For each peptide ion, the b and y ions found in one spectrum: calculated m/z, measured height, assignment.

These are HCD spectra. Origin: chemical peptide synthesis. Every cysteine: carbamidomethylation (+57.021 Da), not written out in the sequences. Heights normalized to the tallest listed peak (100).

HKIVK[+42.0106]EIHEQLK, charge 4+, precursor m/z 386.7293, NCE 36
• 147.113 = 73.0 y1
• 239.660 = 3.0 b4++
• 260.197 = 40.0 y2
• 266.161 = 100.0 b2
• 324.713 = 19.0 b5++
• 327.682 = 36.0 y5++
• 343.206 = 15.0 b8+++
• 379.245 = 59.0 b3
• 384.224 = 2.0 y6++
• 386.221 = 11.0 b9+++
• 388.255 = 13.0 y3
• 389.235 = 27.0 b6++
• 428.907 = 3.0 b10+++
• 445.777 = 18.0 b7++
• 478.314 = 22.0 b4
• 514.306 = 42.0 b8++
• 517.298 = 37.0 y4
• 533.798 = 7.0 y8++
• 578.827 = 17.0 b9++
• 648.419 = 14.0 b5
• 654.357 = 32.0 y5
• 767.441 = 10.0 y6
• 777.462 = 42.0 b6
• 890.546 = 39.0 b7
• 896.484 = 7.0 y7
• 1066.589 = 2.0 y8

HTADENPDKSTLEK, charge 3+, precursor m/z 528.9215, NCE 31
• 147.113 = 64.0 y1
• 239.114 = 54.0 b2
• 276.155 = 24.0 y2
• 310.151 = 8.0 b3
• 353.211 = 14.0 y6++
• 389.239 = 12.0 y3
• 425.178 = 44.0 b4
• 440.675 = 8.0 b8++
• 459.251 = 100.0 y8++
• 490.287 = 14.0 y4
• 516.272 = 26.0 y9++
• 548.239 = 4.0 b10++
• 554.221 = 60.0 b5
• 577.319 = 72.0 y5
• 580.793 = 22.0 y10++
• 598.763 = 8.0 b11++
• 638.307 = 14.0 y11++
• 655.305 = 4.0 b12++
• 668.263 = 76.0 b6
• 673.825 = 40.0 y12++
• 705.414 = 40.0 y6
• 719.826 = 8.0 b13++
• 724.349 = 56.0 y13++
• 820.441 = 22.0 y7
• 880.343 = 22.0 b8
• 917.494 = 46.0 y8
• 1008.438 = 2.0 b9
• 1031.537 = 4.0 y9
• 1160.579 = 2.0 y10
• 1275.606 = 2.0 y11

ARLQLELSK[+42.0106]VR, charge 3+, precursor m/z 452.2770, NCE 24
• 175.119 = 5.0 y1
• 222.650 = 2.0 y3++
• 228.146 = 2.0 b2
• 235.148 = 10.0 b4++
• 266.166 = 9.0 y4++
• 274.187 = 17.0 y2
• 291.690 = 7.0 b5++
• 322.708 = 20.0 y5++
• 341.230 = 3.0 b3
• 356.211 = 15.0 b6++
• 412.753 = 2.0 b7++
• 444.293 = 23.0 y3
• 456.269 = 2.0 b8++
• 469.288 = 53.0 b4
• 531.325 = 100.0 y4
• 582.372 = 50.0 b5
• 644.409 = 84.0 y5
• 711.415 = 70.0 b6
• 773.452 = 20.0 y6
• 824.499 = 11.0 b7
• 886.536 = 3.0 y7

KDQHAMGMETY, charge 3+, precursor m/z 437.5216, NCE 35
• 182.081 = 100.0 y1
• 244.129 = 3.2 b2
• 255.127 = 4.3 b4++
• 283.129 = 14.0 y2
• 290.646 = 6.5 b5++
• 356.166 = 4.3 b6++
• 384.677 = 37.6 b7++
• 450.197 = 14.0 b8++
• 509.247 = 7.5 b4
• 514.718 = 7.5 b9++
• 565.242 = 1.1 b10++
• 580.284 = 6.5 b5
• 711.324 = 4.3 b6
• 768.346 = 10.8 b7
• 899.386 = 6.5 b8
• 1028.429 = 3.2 b9

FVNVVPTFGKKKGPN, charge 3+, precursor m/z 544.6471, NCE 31
• 133.061 = 12.0 y1
• 230.114 = 7.0 y2
• 247.144 = 26.0 b2
• 287.135 = 4.0 y3
• 361.187 = 13.0 b3
• 415.230 = 3.0 y4
• 438.259 = 4.0 y8++
• 460.255 = 5.0 b4
• 488.782 = 3.0 y9++
• 537.309 = 100.0 y10++
• 543.325 = 3.0 y5
• 545.308 = 8.0 b10++
• 586.843 = 51.0 y11++
• 636.377 = 16.0 y12++
• 671.420 = 1.0 y6
• 693.399 = 81.0 y13++
• 728.441 = 6.0 y7
• 742.933 = 10.0 y14++
• 875.510 = 4.0 y8
• 976.557 = 3.0 y9
• 1073.610 = 41.0 y10
• 1172.679 = 2.0 y11

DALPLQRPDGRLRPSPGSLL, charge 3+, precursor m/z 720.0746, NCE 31
• 132.102 = 4.0 y1
• 187.071 = 12.0 b2
• 245.186 = 3.0 y2
• 300.155 = 3.0 b3
• 486.292 = 3.0 y5
• 576.846 = 100.0 y11++
• 610.331 = 2.0 b11++
• 670.377 = 2.0 y7
• 682.886 = 2.0 y13++
• 744.923 = 2.0 b13++
• 794.452 = 1.0 b7
• 826.478 = 1.0 y8
• 891.505 = 5.0 b8
• 930.034 = 8.0 y17++
• 939.562 = 2.0 y9
• 1006.532 = 27.0 b9

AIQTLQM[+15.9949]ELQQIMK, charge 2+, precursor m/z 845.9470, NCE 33
• 147.113 = 59.6 y1
• 185.128 = 63.8 b2
• 278.153 = 100.0 y2
• 313.187 = 78.7 b3
• 391.237 = 51.1 y3
• 414.235 = 70.2 b4
• 519.296 = 57.5 y4
• 527.319 = 21.3 b5
• 647.354 = 63.8 y5
• 655.377 = 8.5 b6
• 753.886 = 8.5 y12++
• 760.439 = 40.4 y6
• 802.413 = 10.6 b7
• 889.481 = 53.2 y7
• 1036.517 = 72.4 y8
• 1164.575 = 80.9 y9
• 1172.598 = 8.5 b10
• 1277.659 = 40.4 y10
• 1378.707 = 44.7 y11

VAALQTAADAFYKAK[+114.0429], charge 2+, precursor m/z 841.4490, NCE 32
• 171.113 = 34.0 b2
• 242.150 = 100.0 b3
• 261.156 = 19.0 y1
• 332.193 = 27.0 y2
• 355.234 = 14.0 b4
• 460.288 = 50.0 y3
• 483.293 = 7.0 b5
• 584.340 = 5.0 b6
• 623.351 = 43.0 y4
• 770.420 = 23.0 y5
• 841.457 = 54.0 y6
• 956.484 = 30.0 y7
• 1027.521 = 41.0 y8
• 1098.558 = 35.0 y9
• 1199.605 = 53.0 y10
• 1327.664 = 18.0 y11
• 1440.748 = 5.0 y12